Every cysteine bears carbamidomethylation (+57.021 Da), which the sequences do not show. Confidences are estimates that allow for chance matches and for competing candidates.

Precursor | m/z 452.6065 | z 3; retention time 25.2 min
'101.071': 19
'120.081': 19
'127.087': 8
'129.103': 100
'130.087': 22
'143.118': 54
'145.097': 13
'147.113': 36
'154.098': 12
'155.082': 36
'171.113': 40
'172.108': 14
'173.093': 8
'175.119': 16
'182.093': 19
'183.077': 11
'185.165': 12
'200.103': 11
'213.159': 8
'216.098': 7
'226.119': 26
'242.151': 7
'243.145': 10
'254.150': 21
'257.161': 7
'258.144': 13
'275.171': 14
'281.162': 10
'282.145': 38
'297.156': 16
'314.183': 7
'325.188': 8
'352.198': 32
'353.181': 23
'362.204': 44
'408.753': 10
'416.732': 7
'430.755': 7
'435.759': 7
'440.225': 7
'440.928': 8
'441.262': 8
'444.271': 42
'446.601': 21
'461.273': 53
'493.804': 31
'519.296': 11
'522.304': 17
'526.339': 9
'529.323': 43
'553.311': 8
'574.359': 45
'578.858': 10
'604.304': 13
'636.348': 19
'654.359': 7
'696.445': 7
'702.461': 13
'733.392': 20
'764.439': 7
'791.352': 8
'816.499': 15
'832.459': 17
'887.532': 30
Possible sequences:
1) QAVAVANKIVSQK | 99%
Calculated monoisotopic mass: 1354.7932 Da
Precursor error: +3.3 ppm
Intensity explained: 75%
Backbone bonds with an ion: 11 of 12
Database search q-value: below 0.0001
Stretches of unproven order: Q1-A2
Peak identities:
101.071: a1+
129.103: y1-H2O+
130.087: y1-NH3+
143.118: int AV-CO
147.113: y1+
171.113: int AV
172.108: a2+
173.093: y3-NH3++
182.093: b2-H2O+
183.077: b2-NH3+
185.165: int IV-CO
200.103: b2+
213.159: int IV
216.098: int SQ
242.151: int AVA
243.145: int NK
257.161: y2-H2O+
258.144: y2-NH3+
275.171: y2+
281.162: b3-H2O+
282.145: b3-NH3+
314.183: int ANK
352.198: b4-H2O+
353.181: b4-NH3+
362.204: y3+
408.753: y7++
435.759: y8-NH3++
444.271: y8++
446.601: p-H2O+++
461.273: y4+
493.804: y9++
522.304: b6-H2O+
529.323: y10++
574.359: y5+
578.858: y11++
636.348: b7-H2O+
654.359: b7+
764.439: b8-H2O+
816.499: y7+
887.532: y8+

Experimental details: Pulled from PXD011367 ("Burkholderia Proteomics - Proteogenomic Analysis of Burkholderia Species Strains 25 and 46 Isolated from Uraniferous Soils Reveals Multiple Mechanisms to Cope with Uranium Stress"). Sample: Burkholderia sp. H5.7(2011). The sample: strain: SRS-46; genome: SAMN08567954; material: cells; treatment: untreated (no uranium); dose: 0 µM uranium; time: 1 day; medium: 4 M medium with 0.04% yeast extract. Proteins were proteolysed with trypsin. Instrument = Q Exactive.